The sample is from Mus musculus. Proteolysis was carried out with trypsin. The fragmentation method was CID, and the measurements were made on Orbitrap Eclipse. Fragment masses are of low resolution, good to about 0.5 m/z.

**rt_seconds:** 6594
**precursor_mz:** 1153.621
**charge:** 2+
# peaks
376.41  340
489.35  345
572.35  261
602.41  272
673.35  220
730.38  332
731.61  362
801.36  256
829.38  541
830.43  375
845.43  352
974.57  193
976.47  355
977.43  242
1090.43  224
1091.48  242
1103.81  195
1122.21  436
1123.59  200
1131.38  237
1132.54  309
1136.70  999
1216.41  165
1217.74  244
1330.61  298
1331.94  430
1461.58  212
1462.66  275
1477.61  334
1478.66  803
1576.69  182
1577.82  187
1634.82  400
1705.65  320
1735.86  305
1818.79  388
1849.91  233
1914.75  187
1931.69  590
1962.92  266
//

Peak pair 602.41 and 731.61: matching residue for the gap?
The two peaks differ by 129.20; this matches glutamate (E), residue mass 129.04.

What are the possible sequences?
[+229.1629]-DLNTGVFNNQENEILK[+229.1629]
How sure: 0.99
Next best: -

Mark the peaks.
376.41 (y1), 489.35 (y2), 572.35 (b3), 602.41 (y3), 673.35 (b4), 730.38 (b5), 731.61 (y4), 801.36 (a6), 829.38 (b6), 845.43 (y5), 974.57 (y6), 976.47 (b7), 977.43 (b7 M+1), 1090.43 (b8), 1216.41 (y8), 1330.61 (y9), 1461.58 (b11), 1477.61 (y10), 1576.69 (y11), 1577.82 (y11 M+1)

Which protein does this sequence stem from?
Potassium/sodium hyperpolarization-activated cyclic nucleotide-gated channel 1 (Hcn1, O88704), residues 597 to 612.

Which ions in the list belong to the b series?
b3, b4, b5, b6, b7, b8 and b11.